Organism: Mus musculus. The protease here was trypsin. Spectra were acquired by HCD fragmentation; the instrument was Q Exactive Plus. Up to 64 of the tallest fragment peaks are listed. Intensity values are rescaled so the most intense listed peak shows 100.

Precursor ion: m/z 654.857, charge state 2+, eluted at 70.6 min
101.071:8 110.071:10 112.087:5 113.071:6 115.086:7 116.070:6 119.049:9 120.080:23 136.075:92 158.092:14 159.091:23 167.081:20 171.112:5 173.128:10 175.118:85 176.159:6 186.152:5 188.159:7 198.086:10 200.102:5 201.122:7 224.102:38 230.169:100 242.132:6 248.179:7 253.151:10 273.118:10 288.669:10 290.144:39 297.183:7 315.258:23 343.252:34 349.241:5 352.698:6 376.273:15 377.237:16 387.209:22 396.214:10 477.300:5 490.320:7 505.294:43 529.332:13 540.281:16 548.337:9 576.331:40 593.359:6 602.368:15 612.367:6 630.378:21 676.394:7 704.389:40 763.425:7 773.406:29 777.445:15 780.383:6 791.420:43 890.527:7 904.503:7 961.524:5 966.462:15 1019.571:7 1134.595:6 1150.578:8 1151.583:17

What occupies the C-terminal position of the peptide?
Arginine (R).

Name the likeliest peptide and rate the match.
(+229.16)-LWTFLEDR [99%]

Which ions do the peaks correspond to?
[(175.118, "y1"), (290.144, "y2"), (780.383, "y6"), (966.462, "y7"), (343.252, "b1"), (529.332, "b2"), (630.378, "b3"), (777.445, "b4"), (890.527, "b5"), (1019.571, "b6"), (1134.595, "b7"), (158.092, "y1-NH3"), (273.118, "y2-NH3"), (612.367, "b3-H2O"), (315.258, "a1"), (112.087, "imm(R-NH3)"), (120.080, "imm(F)"), (159.091, "imm(W)"), (230.169, "whole tag")]

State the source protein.
Actin-histidine N-methyltransferase (Setd3, Q91WC0), residues 426 to 433.

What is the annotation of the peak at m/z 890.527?
m/z 890.527, ion b5, the first 5 residues (LWTFL), charge 1+.